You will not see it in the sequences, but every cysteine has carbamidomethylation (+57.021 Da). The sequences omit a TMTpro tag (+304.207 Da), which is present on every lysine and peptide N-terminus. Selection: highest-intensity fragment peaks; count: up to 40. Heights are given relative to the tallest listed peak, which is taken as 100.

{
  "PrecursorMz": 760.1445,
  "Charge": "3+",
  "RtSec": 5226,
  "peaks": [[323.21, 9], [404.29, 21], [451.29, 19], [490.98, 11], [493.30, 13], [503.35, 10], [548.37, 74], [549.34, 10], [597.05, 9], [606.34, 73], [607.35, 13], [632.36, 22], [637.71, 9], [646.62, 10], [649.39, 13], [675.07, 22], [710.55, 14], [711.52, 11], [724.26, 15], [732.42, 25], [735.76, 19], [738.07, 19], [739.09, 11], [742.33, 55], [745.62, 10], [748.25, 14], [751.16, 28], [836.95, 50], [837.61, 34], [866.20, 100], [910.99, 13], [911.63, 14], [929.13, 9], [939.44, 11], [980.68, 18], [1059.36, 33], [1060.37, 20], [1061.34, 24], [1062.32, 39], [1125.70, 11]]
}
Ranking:
  GMIPPGTQLVKPK - 99%
Modified residues: only the fixed ones; Monoisotopic mass: 2277.4064 Da; Backbone bonds with an ion: 6 of 12; Neutral mass: 2277.412 Da
Peaks accounted for:
866.20,b11++
548.37,y2
606.34,b3
836.95,y10++
451.29,y1
980.68,y3
493.30,b2
607.35,b3 isotope
490.98,y3++
549.34,y2 isotope
597.05,y5++

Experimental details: Derived from Rattus norvegicus. Recorded for this sample: strain: Sprague Dawley; material: supraoptic nucleus (neuronal cell bodies); group: treatments mixed within TMT plex: control and 48 h water deprivation; fraction: 13. Peptides were generated by digestion with trypsin. For these measurements the instrument was Orbitrap Fusion Lumos and fragmentation was done by CID. MS2 resolution: low (0.5 m/z tolerance).